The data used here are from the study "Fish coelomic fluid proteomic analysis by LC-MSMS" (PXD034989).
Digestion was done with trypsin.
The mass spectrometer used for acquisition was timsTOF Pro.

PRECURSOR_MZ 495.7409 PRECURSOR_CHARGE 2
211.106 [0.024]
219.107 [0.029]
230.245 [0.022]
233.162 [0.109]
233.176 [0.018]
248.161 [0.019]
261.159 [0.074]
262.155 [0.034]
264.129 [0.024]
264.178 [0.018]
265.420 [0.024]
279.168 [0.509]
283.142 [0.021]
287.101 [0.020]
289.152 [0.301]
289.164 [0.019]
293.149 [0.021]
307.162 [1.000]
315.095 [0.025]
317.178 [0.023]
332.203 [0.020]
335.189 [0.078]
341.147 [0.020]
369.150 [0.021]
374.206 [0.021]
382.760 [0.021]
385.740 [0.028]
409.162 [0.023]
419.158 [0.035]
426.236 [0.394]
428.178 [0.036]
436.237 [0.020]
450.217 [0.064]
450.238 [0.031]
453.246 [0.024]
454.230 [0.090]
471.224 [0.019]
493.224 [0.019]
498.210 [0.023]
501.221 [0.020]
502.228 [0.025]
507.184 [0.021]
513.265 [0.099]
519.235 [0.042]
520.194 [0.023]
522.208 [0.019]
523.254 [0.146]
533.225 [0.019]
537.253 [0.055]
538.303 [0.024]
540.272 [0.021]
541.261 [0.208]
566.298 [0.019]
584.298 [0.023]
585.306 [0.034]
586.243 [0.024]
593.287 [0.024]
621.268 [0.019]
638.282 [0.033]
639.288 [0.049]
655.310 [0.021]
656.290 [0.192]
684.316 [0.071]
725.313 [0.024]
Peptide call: (-17.03)-QQSTLDSTK
Confidence: high
Could also be: none found
Matched intensity: 20%
Bond coverage: 4 of 8
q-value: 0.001
Source protein: Histone-lysine N-methyltransferase EHMT1-like isoform X1 (LOC113074244, A0A6P6N1D2)
Observed mass: 989.467 Da
Order taken from the database: Q1-T4, T8-K9
Ions assigned:
- 248.16: y2
- 317.18: y3-H2O
- 335.19: y3
- 428.18: b4
- 450.22: y4
- 513.27: a5
- 523.25: b5-H2O
- 541.26: b5
- 638.28: b6-H2O
- 656.29: b6
- 725.31: b7-H2O